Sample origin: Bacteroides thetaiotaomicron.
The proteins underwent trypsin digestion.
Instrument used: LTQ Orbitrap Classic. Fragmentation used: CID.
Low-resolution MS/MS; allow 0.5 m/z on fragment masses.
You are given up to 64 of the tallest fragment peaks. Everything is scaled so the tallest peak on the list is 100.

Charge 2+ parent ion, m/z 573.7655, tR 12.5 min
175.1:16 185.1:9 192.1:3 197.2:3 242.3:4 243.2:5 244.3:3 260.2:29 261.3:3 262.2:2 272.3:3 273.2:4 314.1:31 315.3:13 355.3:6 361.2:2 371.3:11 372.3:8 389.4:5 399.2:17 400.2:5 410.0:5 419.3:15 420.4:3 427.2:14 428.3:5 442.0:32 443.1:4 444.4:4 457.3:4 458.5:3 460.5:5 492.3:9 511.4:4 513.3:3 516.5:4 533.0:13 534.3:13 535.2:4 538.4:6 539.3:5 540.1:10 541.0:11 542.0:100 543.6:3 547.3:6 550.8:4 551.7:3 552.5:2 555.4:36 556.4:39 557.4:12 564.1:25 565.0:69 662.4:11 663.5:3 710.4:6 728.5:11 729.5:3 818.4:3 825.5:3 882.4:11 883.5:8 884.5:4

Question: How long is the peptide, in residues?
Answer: The peptide is 9 residues long.

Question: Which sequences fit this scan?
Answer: YTGYKDM[Oxidation]PR, 0.99

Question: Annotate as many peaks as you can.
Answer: 175.1 is y1, 272.3 is y2, 419.3 is y3, 420.4 is y3 isotope, 442.0 is y7^2, 457.3 is a4, 492.3 is y8^2, 534.3 is y4, 535.2 is y4 isotope, 565.0 is parent-18^2, 662.4 is y5, 663.5 is y5 isotope, 710.4 is b6-18, 728.5 is b6, 729.5 is b6 isotope, 825.5 is y6, 882.4 is y7, 883.5 is y7 isotope

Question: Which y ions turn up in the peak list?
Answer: y1, y2, y3, y4, y5, y6, y7 and y8.

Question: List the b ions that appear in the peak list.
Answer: b6.

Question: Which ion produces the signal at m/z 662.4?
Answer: The signal at m/z 662.4 corresponds to y5, namely the last 5 residues (KDMPR), charge 1+.